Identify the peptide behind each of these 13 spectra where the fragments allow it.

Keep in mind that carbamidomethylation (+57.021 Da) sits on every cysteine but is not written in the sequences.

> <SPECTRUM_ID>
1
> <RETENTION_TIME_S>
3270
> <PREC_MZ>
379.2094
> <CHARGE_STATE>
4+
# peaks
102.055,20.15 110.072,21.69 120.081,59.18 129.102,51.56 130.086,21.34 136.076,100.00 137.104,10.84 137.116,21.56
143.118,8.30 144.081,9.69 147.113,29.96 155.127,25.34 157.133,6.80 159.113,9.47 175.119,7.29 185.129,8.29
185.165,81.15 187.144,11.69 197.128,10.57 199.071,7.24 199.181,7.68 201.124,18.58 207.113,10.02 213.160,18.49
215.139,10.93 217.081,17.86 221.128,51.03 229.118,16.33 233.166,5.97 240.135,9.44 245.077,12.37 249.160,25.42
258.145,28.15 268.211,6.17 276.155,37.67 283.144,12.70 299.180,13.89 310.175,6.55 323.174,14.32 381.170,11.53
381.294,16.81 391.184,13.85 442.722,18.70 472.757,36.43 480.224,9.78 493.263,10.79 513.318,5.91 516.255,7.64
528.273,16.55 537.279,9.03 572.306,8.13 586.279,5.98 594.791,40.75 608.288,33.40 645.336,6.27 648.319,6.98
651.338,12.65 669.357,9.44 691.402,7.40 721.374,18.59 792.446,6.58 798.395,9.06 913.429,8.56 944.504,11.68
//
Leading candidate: LVIDEPAKEKN[+0.9840]EK - firm
Theoretical neutral mass: 1512.8035 Da
Error: +3.3 ppm
Matched intensity: 38%
From protein: Hepatoma-derived growth factor (HDGF, P51858)
Peak labels:
* 147.113 = y1
* 276.155 = y2
* 391.184 = y3
* 648.319 = y5
* 944.504 = y8
* 472.757 = y8++
* 537.279 = y9++
* 594.791 = y10++
* 651.338 = y11++
* 213.160 = b2
* 129.102 = y1-H2O
* 130.086 = y1-NH3
* 258.145 = y2-H2O
* 528.273 = y9-H2O++
* 586.279 = y10-NH3++
* 185.165 = a2
* 669.357 = internal-PAKEKN[+0.9840]
* 102.055 = Imm-E

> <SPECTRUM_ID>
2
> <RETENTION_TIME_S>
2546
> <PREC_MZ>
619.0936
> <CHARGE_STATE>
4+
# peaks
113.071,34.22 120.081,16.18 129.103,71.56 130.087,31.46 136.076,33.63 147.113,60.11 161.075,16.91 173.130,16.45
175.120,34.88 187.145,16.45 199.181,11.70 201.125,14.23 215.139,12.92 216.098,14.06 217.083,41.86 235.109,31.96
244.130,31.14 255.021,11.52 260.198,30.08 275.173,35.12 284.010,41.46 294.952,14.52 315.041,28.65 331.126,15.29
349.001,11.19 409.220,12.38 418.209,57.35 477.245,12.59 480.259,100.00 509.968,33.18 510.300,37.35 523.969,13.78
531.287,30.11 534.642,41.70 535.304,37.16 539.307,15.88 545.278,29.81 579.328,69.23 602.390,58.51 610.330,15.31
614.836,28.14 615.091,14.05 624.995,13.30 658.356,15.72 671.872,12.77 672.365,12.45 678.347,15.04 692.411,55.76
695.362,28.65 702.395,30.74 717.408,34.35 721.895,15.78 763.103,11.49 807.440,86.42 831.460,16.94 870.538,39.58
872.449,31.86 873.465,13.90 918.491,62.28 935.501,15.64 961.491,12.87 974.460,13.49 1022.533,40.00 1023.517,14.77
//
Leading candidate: GMDKLIVDGRGKATISNDGATILK - good
Theoretical neutral mass: 2472.3370 Da
Error: +3.3 ppm
Matched intensity: 27%
From protein: T-complex protein 1 subunit eta (CCT7, Q99832)
Peak labels:
* 147.113 = y1
* 260.198 = y2
* 187.145 = y3++
* 602.390 = y6
* 831.460 = y8
* 918.491 = y9
* 534.642 = y16+++
* 545.278 = b5
* 658.356 = b6
* 721.895 = b14++
* 129.103 = y1-H2O
* 130.087 = y1-NH3
* 161.075 = a2
* 614.836 = prec-NH3++++
* 615.091 = prec-NH3++++ isotope

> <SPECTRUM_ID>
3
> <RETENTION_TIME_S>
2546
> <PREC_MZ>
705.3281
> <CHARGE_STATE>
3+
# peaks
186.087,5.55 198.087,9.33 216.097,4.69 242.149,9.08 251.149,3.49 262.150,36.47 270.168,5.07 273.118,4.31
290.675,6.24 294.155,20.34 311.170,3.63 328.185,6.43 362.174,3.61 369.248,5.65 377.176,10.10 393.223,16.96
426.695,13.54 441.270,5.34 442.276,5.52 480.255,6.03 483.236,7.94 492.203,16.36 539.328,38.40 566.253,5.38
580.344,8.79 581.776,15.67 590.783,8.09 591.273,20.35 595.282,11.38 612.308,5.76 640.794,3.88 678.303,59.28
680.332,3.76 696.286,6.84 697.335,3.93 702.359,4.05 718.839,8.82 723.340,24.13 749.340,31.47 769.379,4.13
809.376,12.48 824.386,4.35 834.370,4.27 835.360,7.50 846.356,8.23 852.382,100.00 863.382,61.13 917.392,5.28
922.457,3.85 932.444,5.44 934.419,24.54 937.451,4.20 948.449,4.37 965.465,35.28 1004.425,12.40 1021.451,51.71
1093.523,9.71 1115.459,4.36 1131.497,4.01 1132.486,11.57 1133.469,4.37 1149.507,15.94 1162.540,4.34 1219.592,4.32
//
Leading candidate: [+43.0058]-IHVSDQELQSANASVDDSR - firm
Theoretical neutral mass: 2112.9672 Da
Error: -2.2 ppm
Matched intensity: 81%
From protein: Ubiquitin-like modifier-activating enzyme 1 (UBA1, P22314)
Peak labels:
* 262.150 = y2
* 377.176 = y3
* 492.203 = y4
* 591.273 = y5
* 678.303 = y6
* 749.340 = y7
* 863.382 = y8
* 934.419 = y9
* 1021.451 = y10
* 1149.507 = y11
* 294.155 = b2
* 393.223 = b3
* 480.255 = b4
* 595.282 = b5
* 723.340 = b6
* 362.174 = b6++
* 852.382 = b7
* 426.695 = b7++
* 965.465 = b8
* 483.236 = b8++
* 1093.523 = b9
* 590.783 = b10++
* 718.839 = b13++
* 846.356 = y8-NH3
* 917.392 = y9-NH3
* 1004.425 = y10-NH3
* 1131.497 = y11-H2O
* 1132.486 = y11-NH3
* 566.253 = y11-H2O++
* 834.370 = b7-H2O
* 835.360 = b7-NH3
* 1162.540 = b10-H2O
* 581.776 = b10-H2O++
* 824.386 = a7
* 186.087 = internal-AN
* 198.087 = internal-QS-H2O
* 216.097 = internal-QS
* 242.149 = internal-LQ
* 273.118 = internal-SAN

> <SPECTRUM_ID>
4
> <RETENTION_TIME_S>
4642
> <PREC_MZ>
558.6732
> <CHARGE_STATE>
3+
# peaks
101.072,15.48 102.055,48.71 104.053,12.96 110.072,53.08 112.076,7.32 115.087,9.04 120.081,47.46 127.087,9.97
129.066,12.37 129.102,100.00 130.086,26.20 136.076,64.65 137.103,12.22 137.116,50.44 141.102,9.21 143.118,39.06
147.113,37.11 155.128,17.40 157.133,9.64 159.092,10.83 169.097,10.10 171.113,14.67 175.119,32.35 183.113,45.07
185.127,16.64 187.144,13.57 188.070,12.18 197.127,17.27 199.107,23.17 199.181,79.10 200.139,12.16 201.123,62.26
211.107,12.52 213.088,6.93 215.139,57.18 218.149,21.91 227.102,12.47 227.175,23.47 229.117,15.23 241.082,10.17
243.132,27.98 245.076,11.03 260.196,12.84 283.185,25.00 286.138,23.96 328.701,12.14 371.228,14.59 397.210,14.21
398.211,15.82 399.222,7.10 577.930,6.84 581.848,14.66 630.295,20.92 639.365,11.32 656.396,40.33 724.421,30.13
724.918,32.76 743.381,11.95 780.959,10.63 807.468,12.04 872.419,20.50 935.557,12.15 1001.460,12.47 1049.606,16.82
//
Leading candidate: IIAVDINKDKFAKAK - firm
Theoretical neutral mass: 1672.9876 Da
Error: +6.1 ppm
Matched intensity: 38%
Peak labels:
* 147.113 = y1
* 218.149 = y2
* 807.468 = y7
* 935.557 = y8
* 1049.606 = y9
* 581.848 = y10++
* 639.365 = y11++
* 724.421 = y13++
* 780.959 = y14++
* 227.175 = b2
* 129.102 = y1-H2O
* 130.086 = y1-NH3
* 200.139 = y2-H2O
* 201.123 = y2-NH3
* 199.181 = a2
* 286.138 = internal-AVD
* 399.222 = internal-IAVD
* 120.081 = Imm-F
* 724.918 = y13++ isotope

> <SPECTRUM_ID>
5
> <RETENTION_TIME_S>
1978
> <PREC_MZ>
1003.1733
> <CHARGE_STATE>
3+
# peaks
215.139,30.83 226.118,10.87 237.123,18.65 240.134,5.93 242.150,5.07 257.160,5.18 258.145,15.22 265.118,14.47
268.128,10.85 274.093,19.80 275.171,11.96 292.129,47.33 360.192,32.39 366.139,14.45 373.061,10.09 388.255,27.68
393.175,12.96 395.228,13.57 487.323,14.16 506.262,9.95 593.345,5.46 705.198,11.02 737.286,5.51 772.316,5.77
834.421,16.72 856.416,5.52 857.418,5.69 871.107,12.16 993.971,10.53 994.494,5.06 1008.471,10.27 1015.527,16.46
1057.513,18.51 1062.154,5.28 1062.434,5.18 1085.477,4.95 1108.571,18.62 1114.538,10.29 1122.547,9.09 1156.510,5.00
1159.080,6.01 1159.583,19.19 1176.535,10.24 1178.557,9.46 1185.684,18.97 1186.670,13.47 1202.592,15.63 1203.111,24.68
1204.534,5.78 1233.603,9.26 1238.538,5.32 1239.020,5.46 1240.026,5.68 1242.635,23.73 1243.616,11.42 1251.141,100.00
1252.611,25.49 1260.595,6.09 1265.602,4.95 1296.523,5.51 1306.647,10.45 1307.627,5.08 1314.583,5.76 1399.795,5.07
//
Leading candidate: ITYQPSTGEGNEQTTTIGGRQNSVVLQK with an M+1 precursor - good
Theoretical neutral mass: 3005.5054 Da
Matched intensity: 58%
From protein: Collagen alpha-1(XII) chain (COL12A1, Q99715)
Peak labels:
* 275.171 = y2
* 388.255 = y3
* 487.323 = y4
* 1185.684 = y11
* 593.345 = y11++
* 1399.795 = y13
* 1015.527 = y19++
* 1108.571 = y21++
* 1159.080 = y22++
* 1202.592 = y23++
* 1251.141 = y24++
* 215.139 = b2
* 506.262 = b4
* 1260.595 = b24++
* 257.160 = y2-H2O
* 258.145 = y2-NH3
* 1242.635 = y24-NH3++
* 1306.647 = y25-NH3++
* 360.192 = b3-H2O
* 226.118 = internal-QP
* 237.123 = internal-TY-CO
* 242.150 = internal-LQ
* 265.118 = internal-TY
* 292.129 = internal-YQ
* 393.175 = internal-TYQ
* 1159.583 = y22++ isotope

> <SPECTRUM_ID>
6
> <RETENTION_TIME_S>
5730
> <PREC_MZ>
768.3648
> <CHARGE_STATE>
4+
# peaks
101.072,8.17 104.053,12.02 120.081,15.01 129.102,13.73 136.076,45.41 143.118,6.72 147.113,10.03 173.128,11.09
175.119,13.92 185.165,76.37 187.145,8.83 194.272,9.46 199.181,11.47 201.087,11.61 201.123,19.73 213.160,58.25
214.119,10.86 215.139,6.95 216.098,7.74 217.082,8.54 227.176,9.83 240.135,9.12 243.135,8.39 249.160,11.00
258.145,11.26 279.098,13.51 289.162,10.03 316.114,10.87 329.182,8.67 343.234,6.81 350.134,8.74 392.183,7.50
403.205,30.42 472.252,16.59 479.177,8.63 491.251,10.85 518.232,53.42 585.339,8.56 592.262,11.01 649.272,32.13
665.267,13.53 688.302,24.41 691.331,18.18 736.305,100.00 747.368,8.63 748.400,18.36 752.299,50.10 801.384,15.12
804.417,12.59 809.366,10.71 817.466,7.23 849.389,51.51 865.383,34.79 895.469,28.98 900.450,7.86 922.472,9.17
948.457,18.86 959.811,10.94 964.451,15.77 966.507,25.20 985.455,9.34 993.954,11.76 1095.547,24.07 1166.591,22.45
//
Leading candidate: TLYDAELSQM[+15.9949]QSHISDTSVVLSMDNNR - fair; alternatively TLYDAELSQMQSHISDTSVVLSM[+15.9949]DNNR - speculative
Localization is not certain.
From protein: Keratin, type II cytoskeletal 3 (KRT3, P12035)
Peak labels for the first candidate:
* 175.119 = y1
* 289.162 = y2
* 403.205 = y3
* 518.232 = y4
* 649.272 = y5
* 736.305 = y6
* 849.389 = y7
* 948.457 = y8
* 215.139 = b2
* 187.145 = a2
* 316.114 = internal-DAE
* 329.182 = internal-LSQ
* 350.134 = internal-YDA
* 392.183 = internal-LYD
* 479.177 = internal-YDAE
* 101.072 = Imm-Q
* 104.053 = Imm-M
* 136.076 = Imm-Y

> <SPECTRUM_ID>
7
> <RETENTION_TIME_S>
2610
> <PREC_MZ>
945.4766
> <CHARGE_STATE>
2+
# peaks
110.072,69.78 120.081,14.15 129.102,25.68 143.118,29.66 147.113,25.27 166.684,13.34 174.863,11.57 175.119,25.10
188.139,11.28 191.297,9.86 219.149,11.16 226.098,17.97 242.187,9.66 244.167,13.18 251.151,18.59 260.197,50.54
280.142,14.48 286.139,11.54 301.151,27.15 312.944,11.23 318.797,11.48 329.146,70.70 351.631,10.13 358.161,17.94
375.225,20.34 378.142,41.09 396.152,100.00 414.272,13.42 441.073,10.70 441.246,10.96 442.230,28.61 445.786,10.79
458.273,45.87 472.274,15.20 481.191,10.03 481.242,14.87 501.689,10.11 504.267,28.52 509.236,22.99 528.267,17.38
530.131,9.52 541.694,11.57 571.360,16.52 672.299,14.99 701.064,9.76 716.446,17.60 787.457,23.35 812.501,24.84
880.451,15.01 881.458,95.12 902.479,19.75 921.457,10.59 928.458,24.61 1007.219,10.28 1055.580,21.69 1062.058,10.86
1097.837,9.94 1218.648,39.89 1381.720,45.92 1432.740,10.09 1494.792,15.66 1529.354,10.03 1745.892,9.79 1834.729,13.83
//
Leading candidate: EQ[+0.9840]HLYYQDQLLPVSR - firm
Theoretical neutral mass: 1888.9319 Da
Error: +3.6 ppm
Matched intensity: 36%
Peak labels:
* 175.119 = y1
* 458.273 = y4
* 571.360 = y5
* 812.501 = y7
* 1055.580 = y9
* 1218.648 = y10
* 1381.720 = y11
* 1494.792 = y12
* 396.152 = b3
* 509.236 = b4
* 672.299 = b5
* 441.246 = y4-NH3
* 378.142 = b3-H2O
* 481.242 = a4
* 110.072 = Imm-H

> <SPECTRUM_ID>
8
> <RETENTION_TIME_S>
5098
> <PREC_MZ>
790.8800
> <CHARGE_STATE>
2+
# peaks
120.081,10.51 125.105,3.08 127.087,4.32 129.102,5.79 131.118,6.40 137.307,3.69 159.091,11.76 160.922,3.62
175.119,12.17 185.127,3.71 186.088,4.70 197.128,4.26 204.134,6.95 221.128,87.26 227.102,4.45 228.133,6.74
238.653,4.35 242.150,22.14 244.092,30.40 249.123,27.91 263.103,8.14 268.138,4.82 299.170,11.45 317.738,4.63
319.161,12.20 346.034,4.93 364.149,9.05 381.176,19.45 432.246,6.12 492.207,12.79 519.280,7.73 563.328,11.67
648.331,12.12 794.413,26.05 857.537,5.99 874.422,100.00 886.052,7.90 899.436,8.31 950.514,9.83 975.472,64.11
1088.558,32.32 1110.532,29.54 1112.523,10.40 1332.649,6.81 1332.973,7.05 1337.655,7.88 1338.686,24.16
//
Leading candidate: TFDQLTPEESKER with an M+1 precursor - good
Theoretical neutral mass: 1578.7526 Da
Matched intensity: 59%
From protein: Calumenin (CALU, O43852)
Peak labels:
* 175.119 = y1
* 648.331 = y5
* 874.422 = y7
* 975.472 = y8
* 1088.558 = y9
* 249.123 = b2
* 364.149 = b3
* 492.207 = b4
* 221.128 = a2
* 227.102 = internal-PE
* 242.150 = internal-QL
* 244.092 = internal-DQ
* 263.103 = internal-FD
* 120.081 = Imm-F

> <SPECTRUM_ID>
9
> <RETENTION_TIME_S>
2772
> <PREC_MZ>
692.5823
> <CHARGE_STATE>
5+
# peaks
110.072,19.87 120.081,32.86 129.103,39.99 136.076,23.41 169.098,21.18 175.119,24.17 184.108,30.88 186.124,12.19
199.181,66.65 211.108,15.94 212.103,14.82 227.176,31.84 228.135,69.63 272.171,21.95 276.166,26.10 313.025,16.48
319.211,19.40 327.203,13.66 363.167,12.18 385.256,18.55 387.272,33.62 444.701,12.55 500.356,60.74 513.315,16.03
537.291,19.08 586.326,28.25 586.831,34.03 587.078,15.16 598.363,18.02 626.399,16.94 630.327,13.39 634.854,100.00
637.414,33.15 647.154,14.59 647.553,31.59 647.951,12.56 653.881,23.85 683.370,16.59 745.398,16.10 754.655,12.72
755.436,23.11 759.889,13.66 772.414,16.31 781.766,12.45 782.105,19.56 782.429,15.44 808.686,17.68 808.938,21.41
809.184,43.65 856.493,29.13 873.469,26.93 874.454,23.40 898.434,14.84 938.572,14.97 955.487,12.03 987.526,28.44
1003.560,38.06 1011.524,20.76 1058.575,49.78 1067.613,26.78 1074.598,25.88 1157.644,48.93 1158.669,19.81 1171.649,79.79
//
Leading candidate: LIFAGKQLEDGRTLSDYNIQKESTLHLVLR with an M+1 precursor - good
Theoretical neutral mass: 3456.8729 Da
Matched intensity: 28%
Peak labels:
* 175.119 = y1
* 387.272 = y3
* 500.356 = y4
* 637.414 = y5
* 319.211 = y5++
* 938.572 = y8
* 1067.613 = y9
* 598.363 = y10++
* 781.766 = y20+++
* 227.176 = b2
* 1011.524 = b18++
* 653.881 = y11-NH3++
* 199.181 = a2
* 110.072 = Imm-H
* 120.081 = Imm-F
* 136.076 = Imm-Y
* 782.105 = y20+++ isotope

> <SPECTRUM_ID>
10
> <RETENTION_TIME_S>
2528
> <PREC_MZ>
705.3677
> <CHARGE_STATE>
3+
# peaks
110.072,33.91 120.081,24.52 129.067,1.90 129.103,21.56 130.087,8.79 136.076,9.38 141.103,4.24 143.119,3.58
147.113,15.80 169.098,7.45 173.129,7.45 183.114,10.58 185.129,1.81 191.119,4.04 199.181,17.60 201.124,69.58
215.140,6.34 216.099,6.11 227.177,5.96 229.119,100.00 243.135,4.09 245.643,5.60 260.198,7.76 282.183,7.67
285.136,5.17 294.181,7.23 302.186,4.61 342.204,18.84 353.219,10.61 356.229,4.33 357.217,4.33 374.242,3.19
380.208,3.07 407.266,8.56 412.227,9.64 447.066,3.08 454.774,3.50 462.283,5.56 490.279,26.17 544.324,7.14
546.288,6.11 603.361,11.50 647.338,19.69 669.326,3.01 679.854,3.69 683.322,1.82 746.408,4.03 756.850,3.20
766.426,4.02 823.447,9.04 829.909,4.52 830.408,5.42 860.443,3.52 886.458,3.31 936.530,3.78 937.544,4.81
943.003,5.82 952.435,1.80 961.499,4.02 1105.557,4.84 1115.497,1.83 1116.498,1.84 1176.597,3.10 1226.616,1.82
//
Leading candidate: [+42.0106]-AGIAHLYGIAGSTNVTGDQVK - good
Theoretical neutral mass: 2113.0804 Da
Error: +0.4 ppm
Matched intensity: 23%
From protein: Fructose-1,6-bisphosphatase 1 (FBP1, P09467)
Peak labels:
* 147.113 = y1
* 374.242 = y3
* 546.288 = y5
* 647.338 = y6
* 746.408 = y7
* 860.443 = y8
* 961.499 = y9
* 1105.557 = y11
* 1176.597 = y12
* 129.103 = y1-H2O
* 130.087 = y1-NH3
* 356.229 = y3-H2O
* 357.217 = y3-NH3
* 110.072 = Imm-H
* 136.076 = Imm-Y

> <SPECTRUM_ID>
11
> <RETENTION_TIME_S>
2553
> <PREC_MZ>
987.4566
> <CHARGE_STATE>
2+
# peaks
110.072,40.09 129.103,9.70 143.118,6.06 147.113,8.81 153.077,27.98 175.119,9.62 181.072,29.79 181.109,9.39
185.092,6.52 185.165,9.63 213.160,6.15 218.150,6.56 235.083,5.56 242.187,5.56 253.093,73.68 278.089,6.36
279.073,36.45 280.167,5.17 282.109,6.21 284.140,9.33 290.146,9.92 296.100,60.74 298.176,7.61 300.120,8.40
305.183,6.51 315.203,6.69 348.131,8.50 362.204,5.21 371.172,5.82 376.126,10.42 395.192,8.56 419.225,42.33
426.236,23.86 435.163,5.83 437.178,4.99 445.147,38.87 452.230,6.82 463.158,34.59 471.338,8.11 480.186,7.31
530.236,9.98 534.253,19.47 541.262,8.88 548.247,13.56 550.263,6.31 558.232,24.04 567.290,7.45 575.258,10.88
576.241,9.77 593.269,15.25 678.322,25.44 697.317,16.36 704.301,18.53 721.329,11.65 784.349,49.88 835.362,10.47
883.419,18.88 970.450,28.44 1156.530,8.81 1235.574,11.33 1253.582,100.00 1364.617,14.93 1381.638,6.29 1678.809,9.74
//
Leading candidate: [+43.0058]-HDPSLQPWSVSYDGGSAK - firm
Theoretical neutral mass: 1972.8915 Da
Error: +3.6 ppm
Matched intensity: 62%
From protein: Carbonic anhydrase 3 (CA3, P07451)
Peak labels:
* 147.113 = y1
* 218.150 = y2
* 305.183 = y3
* 362.204 = y4
* 419.225 = y5
* 534.253 = y6
* 697.317 = y7
* 784.349 = y8
* 883.419 = y9
* 970.450 = y10
* 1156.530 = y11
* 1253.582 = y12
* 1381.638 = y13
* 1678.809 = y16
* 181.072 = b1
* 296.100 = b2
* 480.186 = b4
* 593.269 = b5
* 721.329 = b6
* 835.362 = b15++
* 129.103 = y1-H2O
* 1235.574 = y12-H2O
* 1364.617 = y13-NH3
* 278.089 = b2-H2O
* 575.258 = b5-H2O
* 704.301 = b6-NH3
* 153.077 = a1
* 185.092 = internal-PS
* 280.167 = internal-PSL-H2O
* 282.109 = internal-DPS-H2O
* 284.140 = internal-PW
* 298.176 = internal-PSL
* 300.120 = internal-DPS
* 371.172 = internal-PWS
* 426.236 = internal-PSLQ
* 110.072 = Imm-H

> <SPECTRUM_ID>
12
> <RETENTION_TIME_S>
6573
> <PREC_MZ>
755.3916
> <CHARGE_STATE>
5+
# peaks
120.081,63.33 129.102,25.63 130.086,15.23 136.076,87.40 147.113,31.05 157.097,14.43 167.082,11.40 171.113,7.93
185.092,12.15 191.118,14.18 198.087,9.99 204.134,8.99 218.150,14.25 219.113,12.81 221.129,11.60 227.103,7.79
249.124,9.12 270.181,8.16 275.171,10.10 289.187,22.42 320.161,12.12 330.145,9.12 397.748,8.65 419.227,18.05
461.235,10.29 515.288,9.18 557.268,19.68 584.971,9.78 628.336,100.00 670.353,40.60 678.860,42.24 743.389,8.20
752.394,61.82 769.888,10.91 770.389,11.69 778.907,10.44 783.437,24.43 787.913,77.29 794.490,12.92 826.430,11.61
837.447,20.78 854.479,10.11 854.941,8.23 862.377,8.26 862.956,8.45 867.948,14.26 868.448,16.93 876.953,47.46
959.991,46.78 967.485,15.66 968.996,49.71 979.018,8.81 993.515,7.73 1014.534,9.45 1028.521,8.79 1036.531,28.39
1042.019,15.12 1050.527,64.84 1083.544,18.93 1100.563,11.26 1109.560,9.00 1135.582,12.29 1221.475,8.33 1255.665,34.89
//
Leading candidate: N[+0.9840]GRVEIIANDQGNRITPSYVAFTPEGERLIGDAAK - firm
Theoretical neutral mass: 3771.9180 Da
Error: +1.0 ppm
Matched intensity: 86%
From protein: Endoplasmic reticulum chaperone BiP (HSPA5, P11021)
Peak labels:
* 147.113 = y1
* 218.150 = y2
* 289.187 = y3
* 461.235 = y5
* 515.288 = y10++
* 1255.665 = y12
* 628.336 = y12++
* 419.227 = y12+++
* 678.860 = y13++
* 752.394 = y14++
* 787.913 = y15++
* 837.447 = y16++
* 557.268 = b5
* 670.353 = b6
* 783.437 = b7
* 854.479 = b8
* 1083.544 = b10
* 769.888 = b14++
* 826.430 = b15++
* 876.953 = b16++
* 584.971 = b16+++
* 968.996 = b18++
* 1050.527 = b19++
* 1135.582 = b21++
* 129.102 = y1-H2O
* 130.086 = y1-NH3
* 743.389 = y14-H2O++
* 778.907 = y15-H2O++
* 867.948 = b16-H2O++
* 868.448 = b16-NH3++
* 959.991 = b18-H2O++
* 1042.019 = b19-NH3++
* 157.097 = internal-PS-CO
* 167.082 = internal-PS-H2O
* 171.113 = internal-VA
* 185.092 = internal-PS
* 191.118 = internal-AF-CO
* 219.113 = internal-AF
* 221.129 = internal-FT-CO
* 227.103 = internal-PE
* 249.124 = internal-FT
* 320.161 = internal-AFT
* 120.081 = Imm-F
* 136.076 = Imm-Y
* 770.389 = b14++ isotope

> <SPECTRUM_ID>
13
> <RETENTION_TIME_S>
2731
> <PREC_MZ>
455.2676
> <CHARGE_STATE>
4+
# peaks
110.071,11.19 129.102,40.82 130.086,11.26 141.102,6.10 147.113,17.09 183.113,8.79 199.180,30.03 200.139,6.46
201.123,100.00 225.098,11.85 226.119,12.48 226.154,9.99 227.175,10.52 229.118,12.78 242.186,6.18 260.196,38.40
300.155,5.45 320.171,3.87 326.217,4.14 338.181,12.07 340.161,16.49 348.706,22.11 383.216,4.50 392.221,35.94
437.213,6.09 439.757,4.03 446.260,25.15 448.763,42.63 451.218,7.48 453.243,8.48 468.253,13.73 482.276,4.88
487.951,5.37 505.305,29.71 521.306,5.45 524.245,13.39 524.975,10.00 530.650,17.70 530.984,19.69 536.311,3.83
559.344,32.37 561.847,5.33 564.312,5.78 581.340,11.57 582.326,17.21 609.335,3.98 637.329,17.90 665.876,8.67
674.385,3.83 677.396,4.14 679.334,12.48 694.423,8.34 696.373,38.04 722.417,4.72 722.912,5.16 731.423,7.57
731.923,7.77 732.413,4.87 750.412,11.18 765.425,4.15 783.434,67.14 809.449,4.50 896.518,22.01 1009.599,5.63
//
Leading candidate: DLKPQNLLISHLGELK - firm
Theoretical neutral mass: 1817.0411 Da
Error: +0.1 ppm
Matched intensity: 82%
From protein: Cyclin-dependent kinase 15 (CDK15, Q96Q40)
Peak labels:
* 147.113 = y1
* 260.196 = y2
* 446.260 = y4
* 559.344 = y5
* 348.706 = y6++
* 783.434 = y7
* 392.221 = y7++
* 896.518 = y8
* 448.763 = y8++
* 1009.599 = y9
* 505.305 = y9++
* 561.847 = y10++
* 731.423 = y13++
* 487.951 = y13+++
* 530.650 = y14+++
* 229.118 = b2
* 582.326 = b5
* 809.449 = b7
* 129.102 = y1-H2O
* 130.086 = y1-NH3
* 242.186 = y2-H2O
* 765.425 = y7-H2O
* 383.216 = y7-H2O++
* 439.757 = y8-H2O++
* 674.385 = y12-NH3++
* 722.417 = y13-H2O++
* 722.912 = y13-NH3++
* 564.312 = b5-H2O
* 679.334 = b6-NH3
* 201.123 = a2
* 199.180 = internal-LL-CO
* 225.098 = internal-SH
* 226.119 = internal-PQ
* 226.154 = internal-KP
* 227.175 = internal-LL
* 300.155 = internal-LGE
* 320.171 = internal-ISH-H2O
* 338.181 = internal-ISH
* 340.161 = internal-PQN
* 437.213 = internal-HLGE
* 453.243 = internal-PQNL
* 468.253 = internal-KPQN
* 110.071 = Imm-H
* 530.984 = y14+++ isotope
* 731.923 = y13++ isotope

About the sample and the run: Species: Homo sapiens. Digest: trypsin. Peptides were fragmented with HCD.